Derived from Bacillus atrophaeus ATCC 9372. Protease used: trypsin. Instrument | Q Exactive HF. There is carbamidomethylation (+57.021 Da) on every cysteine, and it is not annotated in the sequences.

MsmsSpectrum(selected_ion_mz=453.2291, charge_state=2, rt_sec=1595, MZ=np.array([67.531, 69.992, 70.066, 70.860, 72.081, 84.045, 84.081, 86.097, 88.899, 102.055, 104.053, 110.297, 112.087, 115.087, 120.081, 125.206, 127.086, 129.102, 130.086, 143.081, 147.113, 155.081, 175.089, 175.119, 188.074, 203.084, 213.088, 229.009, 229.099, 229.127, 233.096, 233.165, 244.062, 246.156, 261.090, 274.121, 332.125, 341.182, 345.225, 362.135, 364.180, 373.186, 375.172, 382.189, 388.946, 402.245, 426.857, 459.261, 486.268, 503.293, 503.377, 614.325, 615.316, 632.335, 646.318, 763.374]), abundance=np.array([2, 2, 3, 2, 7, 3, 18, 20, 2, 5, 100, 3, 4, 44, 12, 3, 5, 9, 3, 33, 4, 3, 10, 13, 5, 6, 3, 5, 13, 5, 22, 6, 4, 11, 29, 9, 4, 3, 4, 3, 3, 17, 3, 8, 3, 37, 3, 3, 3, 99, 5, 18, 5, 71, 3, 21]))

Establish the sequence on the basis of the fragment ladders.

With m/z 453.2291 and charge 2+, the precursor has a neutral mass of 904.444 Da.

y fragments, read from the C-terminus, starting with one water and one proton (19.018):
y1 175.119: +156.101 = R
y2 246.156: +71.037 = A
y3 345.225: +99.069 = V
y4 402.245: +57.020 = G
y5 503.293: +101.048 = T
y6 632.335: +129.042 = E
y7 763.374: +131.039 = M
From the last y ion to the whole peptide (MH+): 142.08 = a mass that would fit A + A

b ladder, starting at 1.007 for a proton, read from the N-terminus:
b2 143.081: +142.074 = a mass that would fit A + A
b3 274.121: +131.040 = M

So far the sequence reads [142.074 Da]METGVAR, with masses in place of the unread parts.

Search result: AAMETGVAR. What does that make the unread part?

AA accounts for the 142.074 gap (calc. 142.074).
Total: 904.444 Da calculated, 904.444 Da from the precursor.

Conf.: 99%
Labelled peaks: {"104.053": "imm M", "503.293": "y5", "632.335": "y6", "115.087": "a2", "402.245": "y4", "143.081": "b2", "261.090": "internal ME", "233.096": "internal ME-CO", "763.374": "y7", "614.325": "y6-H2O", "373.186": "y7-H2O^2", "175.119": "y1", "246.156": "y2", "175.089": "internal AM-CO", "274.121": "b3", "382.189": "y7^2", "72.081": "imm V", "203.084": "internal AM", "229.127": "y2-NH3", "102.055": "imm E", "345.225": "y3", "112.087": "imm R-NH3", "332.125": "internal AME", "486.268": "y5-NH3", "362.135": "internal MET", "84.045": "imm E-H2O"}